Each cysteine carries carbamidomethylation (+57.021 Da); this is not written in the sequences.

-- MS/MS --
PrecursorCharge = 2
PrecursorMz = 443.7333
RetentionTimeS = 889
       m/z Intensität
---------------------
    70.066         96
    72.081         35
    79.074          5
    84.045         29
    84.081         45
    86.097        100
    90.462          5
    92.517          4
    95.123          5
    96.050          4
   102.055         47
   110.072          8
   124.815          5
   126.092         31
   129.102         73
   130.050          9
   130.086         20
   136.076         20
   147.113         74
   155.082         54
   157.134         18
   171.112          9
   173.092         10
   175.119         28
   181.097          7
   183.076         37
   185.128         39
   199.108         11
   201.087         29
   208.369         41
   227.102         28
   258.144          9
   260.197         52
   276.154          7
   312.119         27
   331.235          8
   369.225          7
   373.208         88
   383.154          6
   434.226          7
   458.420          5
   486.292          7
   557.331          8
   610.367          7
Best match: EAEALPEK
Estimated confidence: very strong, 99%
Theoretical neutral mass: 885.4444 Da; Precursor mass error: +8.7 ppm; Intensity explained: 70%; Bonds covered: 6 of 7; Order not fixed by the main ion series: E1-A2
Identified fragments: 70.066: imm. P, 84.045: imm. E-H2O, 84.081: imm. K-NH3, 86.097: imm. L/I, 102.055: a1, 129.102: y1-H2O, 130.086: y1-NH3, 147.113: y1, 157.134: internal AL-CO, 173.092: a2, 183.076: b2-H2O, 185.128: internal AL, 199.108: internal PE-CO, 201.087: b2, 227.102: internal PE, 258.144: y2-H2O, 276.154: y2, 312.119: b3-H2O, 373.208: y3, 383.154: b4-H2O, 486.292: y4, 557.331: y5

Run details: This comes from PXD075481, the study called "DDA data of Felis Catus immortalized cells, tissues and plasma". Organism: Felis catus. Experimental condition: material: brain tissue; health: healthy. Enzyme used for proteolysis: trypsin. Recorded with HCD fragmentation (instrument: Q Exactive HF).